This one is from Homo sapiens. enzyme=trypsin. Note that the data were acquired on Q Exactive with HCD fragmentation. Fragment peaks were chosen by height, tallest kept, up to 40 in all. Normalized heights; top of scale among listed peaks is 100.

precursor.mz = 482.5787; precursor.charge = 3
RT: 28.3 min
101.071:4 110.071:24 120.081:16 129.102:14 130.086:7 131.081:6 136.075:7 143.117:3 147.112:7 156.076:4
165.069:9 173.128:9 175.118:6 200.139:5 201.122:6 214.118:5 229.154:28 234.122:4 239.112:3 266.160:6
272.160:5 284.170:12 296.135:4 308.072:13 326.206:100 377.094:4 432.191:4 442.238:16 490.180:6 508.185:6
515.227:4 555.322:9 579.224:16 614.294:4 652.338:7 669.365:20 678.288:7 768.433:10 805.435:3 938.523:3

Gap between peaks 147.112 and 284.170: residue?
Spacing 137.058 -> histidine (H), residue mass 137.059.

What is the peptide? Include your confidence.
* M[Oxidation]C[Carbamidomethyl]SLAVVNLGTHK (confidence 99%)

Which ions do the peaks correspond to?
Imm-H at 110.071; y1-H2O at 129.102; y1-NH3 at 130.086; y1 at 147.112; y2-H2O at 266.160; int SLA at 272.160; y2 at 284.170; int GTH at 296.135; b2 at 308.072; b3-H2O at 377.094; int C[Carbamidomethyl]SLA at 432.191; y4 at 442.238; b4-H2O at 490.180; b4 at 508.185; b5-CH4SO at 515.227; y5 at 555.322; b5 at 579.224; b6-CH4SO at 614.294; y6-NH3 at 652.338; y6 at 669.365; b6 at 678.288; y7 at 768.433

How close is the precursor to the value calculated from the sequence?
Theoretical m/z 482.5795; mass error -1.6 ppm.